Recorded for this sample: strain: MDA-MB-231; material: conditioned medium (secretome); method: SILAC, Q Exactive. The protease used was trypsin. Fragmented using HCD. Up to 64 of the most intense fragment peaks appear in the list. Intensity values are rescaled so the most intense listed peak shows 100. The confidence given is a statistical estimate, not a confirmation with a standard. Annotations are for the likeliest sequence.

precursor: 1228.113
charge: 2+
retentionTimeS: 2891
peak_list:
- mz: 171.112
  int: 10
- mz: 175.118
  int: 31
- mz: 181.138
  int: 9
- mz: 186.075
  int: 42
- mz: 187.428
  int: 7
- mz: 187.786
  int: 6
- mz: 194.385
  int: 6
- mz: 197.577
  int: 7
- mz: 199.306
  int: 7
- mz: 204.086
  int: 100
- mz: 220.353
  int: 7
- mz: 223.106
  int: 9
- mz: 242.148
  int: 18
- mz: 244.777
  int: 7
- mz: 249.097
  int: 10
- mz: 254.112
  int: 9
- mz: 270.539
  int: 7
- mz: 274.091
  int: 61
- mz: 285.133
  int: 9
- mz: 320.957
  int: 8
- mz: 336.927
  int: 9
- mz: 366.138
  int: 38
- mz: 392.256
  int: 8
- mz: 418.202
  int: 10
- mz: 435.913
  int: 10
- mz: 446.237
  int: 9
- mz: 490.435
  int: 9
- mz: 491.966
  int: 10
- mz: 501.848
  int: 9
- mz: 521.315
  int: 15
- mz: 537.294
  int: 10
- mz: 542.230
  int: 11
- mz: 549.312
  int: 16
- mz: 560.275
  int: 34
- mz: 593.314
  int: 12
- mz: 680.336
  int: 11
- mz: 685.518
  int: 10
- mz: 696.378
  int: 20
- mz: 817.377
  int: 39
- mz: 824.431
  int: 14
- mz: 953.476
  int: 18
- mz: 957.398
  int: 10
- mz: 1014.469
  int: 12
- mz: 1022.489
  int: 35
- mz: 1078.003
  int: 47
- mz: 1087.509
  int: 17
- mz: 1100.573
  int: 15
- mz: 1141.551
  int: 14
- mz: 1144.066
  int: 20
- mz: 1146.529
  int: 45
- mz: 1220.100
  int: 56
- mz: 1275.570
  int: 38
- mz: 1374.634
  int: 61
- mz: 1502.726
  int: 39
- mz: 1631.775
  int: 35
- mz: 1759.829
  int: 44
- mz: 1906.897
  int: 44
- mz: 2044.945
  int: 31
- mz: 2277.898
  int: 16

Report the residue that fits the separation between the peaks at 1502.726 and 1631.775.
The observed gap, 129.049, agrees with the residue mass of glutamate (E), 129.043.

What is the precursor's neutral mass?
2454.211 Da; that is (m/z − 1.00728) times 2.

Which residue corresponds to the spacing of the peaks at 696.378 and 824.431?
Difference 128.053, in line with glutamine (Q) (residue mass 128.059).

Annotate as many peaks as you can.
y12: 1374.63
y18-NH3++: 1078.00
y10: 1146.53
y16: 1906.90
y15: 1759.83
y13: 1502.73
y7: 817.38
y11: 1275.57
y14: 1631.78
y17++: 1022.49
y5: 560.28
y1: 175.12
b6: 696.38
internal-IQ: 242.15
b8: 953.48
b5: 549.31
a5: 521.32
b7: 824.43
internal-HFQE: 542.23
b2: 171.11
y3: 418.20
internal-HF: 285.13

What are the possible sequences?
AVIQHFQEKVESLEQEAANER
Confidence: 99%
Also possible: none close

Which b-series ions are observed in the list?
b2, b5, b6, b7 and b8.

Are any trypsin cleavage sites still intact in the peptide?
1, located after K9.